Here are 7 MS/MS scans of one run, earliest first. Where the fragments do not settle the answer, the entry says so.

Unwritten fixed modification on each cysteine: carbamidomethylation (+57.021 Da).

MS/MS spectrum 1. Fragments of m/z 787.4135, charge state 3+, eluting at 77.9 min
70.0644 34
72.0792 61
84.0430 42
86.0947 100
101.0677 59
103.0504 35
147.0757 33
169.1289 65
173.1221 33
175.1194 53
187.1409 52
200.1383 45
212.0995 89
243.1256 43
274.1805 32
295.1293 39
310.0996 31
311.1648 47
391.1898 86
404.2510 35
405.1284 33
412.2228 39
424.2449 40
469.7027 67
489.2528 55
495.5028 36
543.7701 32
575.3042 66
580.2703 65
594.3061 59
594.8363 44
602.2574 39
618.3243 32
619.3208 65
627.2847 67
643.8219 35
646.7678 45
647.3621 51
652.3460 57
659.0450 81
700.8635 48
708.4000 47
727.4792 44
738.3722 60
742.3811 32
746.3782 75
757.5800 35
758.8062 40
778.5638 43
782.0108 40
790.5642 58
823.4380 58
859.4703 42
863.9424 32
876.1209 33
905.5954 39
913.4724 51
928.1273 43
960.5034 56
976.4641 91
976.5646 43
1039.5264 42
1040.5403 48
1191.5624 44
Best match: MPLITQ(deam)YEPVQVTIQTDQVR
Estimated probability: 0.30
Runners-up: MPLITQYEPVQ(deam)VTIQTDQVR (0.30); MPLITQYEPVQVTIQTDQVR picked at isotope +1 (0.20); HFLPITNPGGSSISLTYIASER (0.10)
Annotation (first sequence): 175.1194 = y1, 618.3243 = y5, 746.3782 = y6, 859.4703 = y7, 960.5034 = y8, 70.0644 = imm. P, 72.0792 = imm. V, 86.0947 = imm. L/I

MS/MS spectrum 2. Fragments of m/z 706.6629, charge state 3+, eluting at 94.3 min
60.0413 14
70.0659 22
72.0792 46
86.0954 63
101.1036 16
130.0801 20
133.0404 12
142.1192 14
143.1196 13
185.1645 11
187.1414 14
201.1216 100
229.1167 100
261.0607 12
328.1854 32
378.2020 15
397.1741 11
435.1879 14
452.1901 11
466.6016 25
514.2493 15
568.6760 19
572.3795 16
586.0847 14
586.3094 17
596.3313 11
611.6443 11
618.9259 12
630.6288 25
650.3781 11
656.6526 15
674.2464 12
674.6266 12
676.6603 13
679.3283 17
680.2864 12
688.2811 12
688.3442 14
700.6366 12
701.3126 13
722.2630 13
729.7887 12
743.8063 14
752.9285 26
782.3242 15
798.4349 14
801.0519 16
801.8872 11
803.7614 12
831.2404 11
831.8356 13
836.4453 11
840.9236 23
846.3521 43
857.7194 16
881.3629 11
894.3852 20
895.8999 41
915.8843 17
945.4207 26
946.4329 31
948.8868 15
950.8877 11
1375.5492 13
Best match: no reliable match

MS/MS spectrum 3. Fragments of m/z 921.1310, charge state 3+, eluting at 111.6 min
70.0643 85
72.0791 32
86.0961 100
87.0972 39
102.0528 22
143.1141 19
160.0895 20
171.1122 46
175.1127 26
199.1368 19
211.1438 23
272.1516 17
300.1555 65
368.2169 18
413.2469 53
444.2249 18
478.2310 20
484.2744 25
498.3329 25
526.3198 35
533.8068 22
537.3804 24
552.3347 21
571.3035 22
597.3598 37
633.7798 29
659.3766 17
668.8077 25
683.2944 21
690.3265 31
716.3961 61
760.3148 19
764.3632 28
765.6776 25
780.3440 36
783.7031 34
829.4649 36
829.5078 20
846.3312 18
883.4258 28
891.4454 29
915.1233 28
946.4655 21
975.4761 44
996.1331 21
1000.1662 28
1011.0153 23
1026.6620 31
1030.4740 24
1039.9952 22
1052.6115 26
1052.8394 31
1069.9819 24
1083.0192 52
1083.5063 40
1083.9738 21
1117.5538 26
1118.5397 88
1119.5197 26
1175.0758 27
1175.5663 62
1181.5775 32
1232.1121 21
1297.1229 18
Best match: GIELIASENFTSFAVMEALGSPLTNK + a sodium ion in place of a proton (+21.982 Da) (site open)
Estimated probability: 0.40
Annotation: 659.3766 = y6, 716.3961 = y7, 829.4649 = y8, 1083.0192 = y20^2, 1118.5397 = y21^2, 1175.0758 = y22^2, 171.1122 = b2, 300.1555 = b3, 413.2469 = b4, 526.3198 = b5, 597.3598 = b6, 1030.4740 = y19-H2O^2, 498.3329 = a5, 915.1233 = precursor-H2O^3, 70.0643 = imm. P, 72.0791 = imm. V, 86.0961 = imm. L/I

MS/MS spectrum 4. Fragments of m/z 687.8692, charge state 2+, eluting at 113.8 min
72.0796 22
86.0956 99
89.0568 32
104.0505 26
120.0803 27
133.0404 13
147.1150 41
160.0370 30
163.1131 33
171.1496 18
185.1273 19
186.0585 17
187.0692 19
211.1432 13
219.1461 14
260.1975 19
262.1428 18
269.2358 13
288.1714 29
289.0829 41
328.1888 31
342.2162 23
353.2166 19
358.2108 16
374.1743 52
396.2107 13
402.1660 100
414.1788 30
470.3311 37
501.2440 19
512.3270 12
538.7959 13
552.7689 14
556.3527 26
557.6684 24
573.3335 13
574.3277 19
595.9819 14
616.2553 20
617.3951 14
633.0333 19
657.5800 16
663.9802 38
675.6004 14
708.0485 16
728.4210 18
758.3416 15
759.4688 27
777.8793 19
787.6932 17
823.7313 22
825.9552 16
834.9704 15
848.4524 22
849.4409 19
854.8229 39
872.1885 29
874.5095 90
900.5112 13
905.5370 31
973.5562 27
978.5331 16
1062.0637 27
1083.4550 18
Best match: (fo)-MELVDAAFPLLK
Estimated probability: 0.90
Annotation: 147.1150 = y1, 260.1975 = y2, 470.3311 = y4, 617.3951 = y5, 759.4688 = y7, 874.5095 = y8, 973.5562 = y9, 289.0829 = b2, 402.1660 = b3, 501.2440 = b4, 616.2553 = b5, 758.3416 = b7, 374.1743 = a3, 187.0692 = internal-DA, 211.1432 = internal-PL, 358.2108 = internal-FPL, 72.0796 = imm. V, 86.0956 = imm. L/I, 104.0505 = imm. M, 120.0803 = imm. F

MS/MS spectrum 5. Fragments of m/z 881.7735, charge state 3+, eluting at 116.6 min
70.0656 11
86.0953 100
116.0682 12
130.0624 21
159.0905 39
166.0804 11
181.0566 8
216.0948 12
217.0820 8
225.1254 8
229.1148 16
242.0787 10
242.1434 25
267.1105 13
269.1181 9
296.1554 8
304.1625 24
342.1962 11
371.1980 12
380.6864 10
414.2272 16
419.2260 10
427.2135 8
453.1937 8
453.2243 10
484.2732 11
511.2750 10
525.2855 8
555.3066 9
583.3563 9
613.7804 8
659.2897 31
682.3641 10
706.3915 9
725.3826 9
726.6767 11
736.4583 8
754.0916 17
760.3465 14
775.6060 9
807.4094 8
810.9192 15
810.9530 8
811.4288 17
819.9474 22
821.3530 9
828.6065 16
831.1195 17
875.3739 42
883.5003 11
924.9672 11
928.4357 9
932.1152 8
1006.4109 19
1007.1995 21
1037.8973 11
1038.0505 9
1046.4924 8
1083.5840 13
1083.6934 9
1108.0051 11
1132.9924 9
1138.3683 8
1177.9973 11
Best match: unknown

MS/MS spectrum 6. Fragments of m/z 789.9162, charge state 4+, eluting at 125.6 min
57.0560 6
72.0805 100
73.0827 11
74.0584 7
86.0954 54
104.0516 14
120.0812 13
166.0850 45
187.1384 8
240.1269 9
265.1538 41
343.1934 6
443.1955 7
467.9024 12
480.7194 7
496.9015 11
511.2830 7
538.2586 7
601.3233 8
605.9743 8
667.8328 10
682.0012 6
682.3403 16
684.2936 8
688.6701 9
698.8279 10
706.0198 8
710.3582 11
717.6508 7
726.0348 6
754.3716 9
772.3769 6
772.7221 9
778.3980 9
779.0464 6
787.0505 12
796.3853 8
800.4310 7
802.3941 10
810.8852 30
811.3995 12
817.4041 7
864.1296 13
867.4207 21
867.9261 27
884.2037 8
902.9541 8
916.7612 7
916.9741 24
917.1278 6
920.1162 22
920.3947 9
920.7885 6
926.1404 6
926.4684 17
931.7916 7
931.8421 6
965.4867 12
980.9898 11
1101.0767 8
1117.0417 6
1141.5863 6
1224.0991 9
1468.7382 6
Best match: KHLE(me)EHVSNLMSSNIVQTLGTMLDTVVF
Estimated probability: 0.15
Runners-up: KHLEE(me)HVSNLMSSNIVQTLGTMLDTVVF (0.15); K(me)HLEEHVSNLMSSNIVQTLGTMLDTVVF (0.05)
Positional isomers that this scan does not fully resolve.
Annotation (first sequence): 166.0850 = y1, 265.1538 = y2, 601.3233 = b10^2, 710.3582 = b12^2, 810.8852 = b14^2, 867.4207 = b15^2, 916.9741 = b16^2, 980.9898 = b17^2, 778.3980 = b21^3, 931.7916 = b25^3, 802.3941 = b14-NH3^2, 1224.0991 = b22-NH3^2, 343.1934 = internal-QTL, 72.0805 = imm. V, 74.0584 = imm. T, 86.0954 = imm. L/I, 104.0516 = imm. M, 120.0812 = imm. F, 73.0827 = imm. V 13C, 867.9261 = b15^2 13C

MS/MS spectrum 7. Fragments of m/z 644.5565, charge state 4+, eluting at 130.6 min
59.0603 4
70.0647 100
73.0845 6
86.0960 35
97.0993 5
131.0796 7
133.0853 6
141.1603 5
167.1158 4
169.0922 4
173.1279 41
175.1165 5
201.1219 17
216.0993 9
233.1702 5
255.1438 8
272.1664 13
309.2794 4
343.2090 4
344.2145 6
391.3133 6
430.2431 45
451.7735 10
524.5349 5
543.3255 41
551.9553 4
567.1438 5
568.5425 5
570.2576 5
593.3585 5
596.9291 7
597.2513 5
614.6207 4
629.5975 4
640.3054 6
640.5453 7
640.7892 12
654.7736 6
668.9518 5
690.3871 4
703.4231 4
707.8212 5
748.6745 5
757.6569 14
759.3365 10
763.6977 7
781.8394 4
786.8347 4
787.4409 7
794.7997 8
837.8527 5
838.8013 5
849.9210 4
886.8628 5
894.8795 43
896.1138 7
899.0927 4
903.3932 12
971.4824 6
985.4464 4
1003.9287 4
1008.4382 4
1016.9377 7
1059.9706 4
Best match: SLSQVLNLMDQFMENPFLSAPR with a calcium ion in place of two protons (+37.947 Da) (unlocalised)
Estimated probability: 0.40
Annotation: 175.1165 = y1, 272.1664 = y2, 343.2090 = y3, 430.2431 = y4, 543.3255 = y5, 690.3871 = y6, 787.4409 = y7, 201.1219 = b2, 255.1438 = y2-NH3, 786.8347 = y13-NH3^2, 173.1279 = a2, 640.3054 = precursor-NH3^4, 70.0647 = imm. P, 86.0960 = imm. L/I

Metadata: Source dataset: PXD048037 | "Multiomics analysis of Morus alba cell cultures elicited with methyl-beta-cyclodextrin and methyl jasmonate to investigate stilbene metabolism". Organism(s): Morus alba. Sample details: material: suspension culture cells; extract: total protein, phenol extraction, tryptic digest; treatment: control (unelicited); time: 24 h. The peptides come from proteins digested with trypsin. Measured on 6550 iFunnel Q-TOF LC/MS (CID).